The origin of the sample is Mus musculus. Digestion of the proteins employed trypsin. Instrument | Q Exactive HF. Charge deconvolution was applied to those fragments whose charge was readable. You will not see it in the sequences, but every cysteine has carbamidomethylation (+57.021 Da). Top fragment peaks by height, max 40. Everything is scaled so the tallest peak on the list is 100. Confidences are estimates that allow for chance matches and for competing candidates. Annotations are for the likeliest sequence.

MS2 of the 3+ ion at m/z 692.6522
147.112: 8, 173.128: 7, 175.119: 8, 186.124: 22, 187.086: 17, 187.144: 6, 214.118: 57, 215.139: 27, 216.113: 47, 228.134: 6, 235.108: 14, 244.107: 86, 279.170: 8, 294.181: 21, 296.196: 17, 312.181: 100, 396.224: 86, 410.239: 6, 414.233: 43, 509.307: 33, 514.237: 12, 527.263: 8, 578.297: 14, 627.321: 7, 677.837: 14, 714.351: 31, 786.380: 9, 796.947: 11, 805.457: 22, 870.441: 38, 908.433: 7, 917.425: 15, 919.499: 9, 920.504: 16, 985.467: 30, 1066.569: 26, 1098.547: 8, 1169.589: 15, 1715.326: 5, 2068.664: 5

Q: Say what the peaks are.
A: {"y1 +R": 175.119, "y2 +H": 312.181, "y4 +SD": 514.237, "y5 +I": 627.321, "y6 +S": 714.351, "y8 +GV": 870.441, "y9 +D": 985.467, "y10 +L": 1098.547, "y11 +A": 1169.589, "y13^2 +GQ": 677.837, "b2 +GW": 244.107, "a2": 216.113}

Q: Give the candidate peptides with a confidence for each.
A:
#1 GWFDSEGQALDGVSISDHR | 99%

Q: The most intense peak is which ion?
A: That peak, m/z 312.181, is y2: the last 2 residues (HR), charge 1+.